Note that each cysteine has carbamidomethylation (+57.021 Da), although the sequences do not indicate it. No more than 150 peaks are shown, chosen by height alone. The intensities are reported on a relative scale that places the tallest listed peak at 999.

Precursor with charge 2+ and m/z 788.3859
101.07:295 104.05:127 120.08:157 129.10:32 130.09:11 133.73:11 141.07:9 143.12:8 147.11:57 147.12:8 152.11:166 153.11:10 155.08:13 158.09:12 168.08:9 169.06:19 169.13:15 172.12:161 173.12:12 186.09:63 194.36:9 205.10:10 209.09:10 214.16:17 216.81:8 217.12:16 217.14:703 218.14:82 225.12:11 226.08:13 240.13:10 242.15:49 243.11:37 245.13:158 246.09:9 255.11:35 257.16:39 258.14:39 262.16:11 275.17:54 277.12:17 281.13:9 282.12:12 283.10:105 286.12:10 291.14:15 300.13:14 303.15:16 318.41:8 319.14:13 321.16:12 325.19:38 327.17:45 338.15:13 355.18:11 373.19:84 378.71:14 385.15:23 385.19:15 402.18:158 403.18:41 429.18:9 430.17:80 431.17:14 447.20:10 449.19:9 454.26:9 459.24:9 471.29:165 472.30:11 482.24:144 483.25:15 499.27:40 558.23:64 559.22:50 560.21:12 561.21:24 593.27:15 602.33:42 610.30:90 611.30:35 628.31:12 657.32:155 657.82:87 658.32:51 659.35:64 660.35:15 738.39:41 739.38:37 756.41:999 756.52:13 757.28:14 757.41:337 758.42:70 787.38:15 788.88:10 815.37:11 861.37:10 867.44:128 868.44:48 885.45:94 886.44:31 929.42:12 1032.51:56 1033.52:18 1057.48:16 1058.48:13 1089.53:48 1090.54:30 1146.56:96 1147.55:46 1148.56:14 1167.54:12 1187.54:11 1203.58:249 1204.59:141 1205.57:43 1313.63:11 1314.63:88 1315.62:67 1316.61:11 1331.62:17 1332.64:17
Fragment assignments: 147.11: y(1) +K, 275.17: y(2) +Q, 471.29: y(3) +K(cr), 602.33: y(4) +M, 659.35: y(5) +G, 756.41: y(6) +P, 885.45: y(7) +E, 1032.51: y(8) +F, 1089.53: y(9) +G, 1146.56: y(10) +G, 1203.58: y(11) +G, 1331.62: y(12) +Q, 245.13: b(2) +MI, 373.19: b(3) +Q, 129.10: y(1)-H2O, 130.09: y(1)-NH3, 257.16: y(2)-H2O, 258.14: y(2)-NH3, 454.26: y(3)-NH3, 739.38: y(6)-NH3, 867.44: y(7)-H2O, 1313.63: y(12)-H2O, 1314.63: y(12)-NH3, 657.32: y(12)-H2O++, 355.18: b(3)-H2O, 217.14: a(2), 155.08: internal PG, 158.09: internal QG-CO, 186.09: internal QG, 205.10: internal GF, 214.16: internal IQ-CO, 242.15: internal IQ, 243.11: internal QGG, 277.12: internal FE, 286.12: internal PGM, 300.13: internal QGGG, 319.14: internal GGGF, 325.19: internal K(cr)Q, 385.19: internal GMK(cr), 482.24: internal PGMK(cr), 610.30: internal PGMK(cr)Q, 101.07: imm. Q, 104.05: imm. M, 120.08: imm. F, 218.14: a(2) isotope, 472.30: y(3) isotope, 483.25: internal PGMK(cr) isotope, 657.82: y(12)-H2O++ isotope, 660.35: y(5) isotope, 757.41: y(6) isotope, 758.42: y(6) 2nd isotope, 868.44: y(7)-H2O isotope, 886.44: y(7) isotope, 1033.52: y(8) isotope, 1090.54: y(9) isotope, 1204.59: y(11) isotope, 1315.62: y(12)-NH3 isotope
Possible peptides:
1) MIQGGGFEPGMK(cr)QK [highly likely, 90%]
Precursor mass error: -0.8 ppm | Explained intensity: 76% | Bond coverage: 12 of 13 | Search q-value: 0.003 | Source protein: Peptidyl-prolyl cis-trans isomerase B (ppiB, P23869) | Protein positions: 49-62 | Observed mass: 1574.757 Da | Order not shown by the fragments: M1-I2

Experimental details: organism=Escherichia coli. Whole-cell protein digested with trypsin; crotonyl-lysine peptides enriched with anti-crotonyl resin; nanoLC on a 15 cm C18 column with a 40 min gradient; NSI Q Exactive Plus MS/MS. Recorded for this sample: material: whole-cell protein; genotype: wild type; extract: crotonyl-lysine peptide enrichment. The protease used was trypsin. Fragmentation = HCD.